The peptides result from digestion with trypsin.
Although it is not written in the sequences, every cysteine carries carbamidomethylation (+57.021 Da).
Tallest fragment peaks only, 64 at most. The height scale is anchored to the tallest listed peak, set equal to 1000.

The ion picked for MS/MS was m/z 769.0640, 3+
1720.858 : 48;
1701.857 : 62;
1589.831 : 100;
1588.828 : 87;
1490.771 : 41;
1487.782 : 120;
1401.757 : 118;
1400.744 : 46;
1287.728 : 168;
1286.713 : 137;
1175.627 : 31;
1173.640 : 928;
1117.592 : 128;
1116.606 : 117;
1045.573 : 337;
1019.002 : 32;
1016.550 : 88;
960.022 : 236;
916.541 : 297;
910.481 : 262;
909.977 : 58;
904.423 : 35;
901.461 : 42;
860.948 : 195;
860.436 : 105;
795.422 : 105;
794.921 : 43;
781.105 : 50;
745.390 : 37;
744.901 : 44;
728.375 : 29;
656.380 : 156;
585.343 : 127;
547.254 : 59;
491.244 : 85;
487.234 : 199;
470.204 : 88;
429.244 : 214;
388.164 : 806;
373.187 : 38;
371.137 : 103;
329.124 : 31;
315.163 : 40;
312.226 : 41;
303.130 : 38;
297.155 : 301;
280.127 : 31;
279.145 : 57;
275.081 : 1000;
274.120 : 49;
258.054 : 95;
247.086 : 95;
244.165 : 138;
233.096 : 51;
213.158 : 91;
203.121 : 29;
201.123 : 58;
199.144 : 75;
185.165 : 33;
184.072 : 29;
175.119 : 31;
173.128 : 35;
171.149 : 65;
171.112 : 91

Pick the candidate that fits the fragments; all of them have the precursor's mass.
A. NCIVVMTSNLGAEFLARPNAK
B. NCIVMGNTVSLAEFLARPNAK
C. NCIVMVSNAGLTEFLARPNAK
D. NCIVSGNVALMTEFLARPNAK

Choose A, NCIVVMTSNLGAEFLARPNAK. Matched b and y ions per candidate: 18 for A, 11 for B, 12 for C and 10 for D.

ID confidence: very high
Annotated peaks:
  429.24 y(4)
  585.34 y(5) +R
  656.38 y(6) +A
  916.54 y(8) +FL
  1045.57 y(9) +E
  1116.61 y(10) +A
  1173.64 y(11) +G
  1286.71 y(12) +L
  1400.74 y(13) +N
  1487.78 y(14) +S
  1588.83 y(15) +T
  794.92 y(15)^2
  860.44 y(16)^2 +M
  909.98 y(17)^2 +V
  275.08 b(2) +NC
  388.16 b(3) +I
  487.23 b(4) +V
  1720.86 b(16)
  201.12 y(2)-NH3
  315.16 y(3)-NH3
  1701.86 y(16)-H2O
  901.46 y(17)-NH3^2
  258.05 b(2)-NH3
  371.14 b(3)-NH3
  470.20 b(4)-NH3
  247.09 a(2)
  171.11 internal LG
  171.15 internal VV-CO
  185.17 internal IV-CO
  199.14 internal VV
  213.16 internal IV
  233.10 internal MT
  274.12 internal CI
  303.13 internal TSN
  312.23 internal IVV
  373.19 internal CIV
  1589.83 y(15) 13C